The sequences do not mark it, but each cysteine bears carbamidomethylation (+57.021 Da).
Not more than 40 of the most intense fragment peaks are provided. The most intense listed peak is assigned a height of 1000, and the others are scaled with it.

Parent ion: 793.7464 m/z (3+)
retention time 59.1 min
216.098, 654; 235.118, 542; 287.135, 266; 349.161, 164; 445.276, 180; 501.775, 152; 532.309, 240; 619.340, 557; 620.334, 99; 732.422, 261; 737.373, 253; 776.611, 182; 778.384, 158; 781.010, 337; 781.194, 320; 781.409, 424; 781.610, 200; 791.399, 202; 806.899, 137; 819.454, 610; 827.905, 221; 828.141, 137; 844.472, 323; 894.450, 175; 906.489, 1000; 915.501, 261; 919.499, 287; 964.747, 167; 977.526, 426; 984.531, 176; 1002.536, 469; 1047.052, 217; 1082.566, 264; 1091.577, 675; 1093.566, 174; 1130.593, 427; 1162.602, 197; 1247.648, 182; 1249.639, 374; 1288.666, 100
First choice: SQAPAR[Dimethyl]YSLQSANASSLSSGQLK
Posterior probability: 80%
Close rivals: another sequence or form - 20%
Peak assignments: 216.10 [b2]; 287.14 [b3]; 445.28 [y4]; 501.78 [b9++]; 532.31 [y5]; 619.34 [y6]; 732.42 [y7]; 737.37 [b14++]; 819.45 [y8]; 906.49 [y9]; 977.53 [y10]; 984.53 [b9-H2O]; 1002.54 [b9]; 1047.05 [y20++]; 1082.57 [y21++]; 1091.58 [y11]; 1130.59 [b10]; 1162.60 [y12]; 1249.64 [y13]; 1288.67 [b12]

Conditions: The sample originates from Homo sapiens. Proteolysis: trypsin. Fragmented by HCD.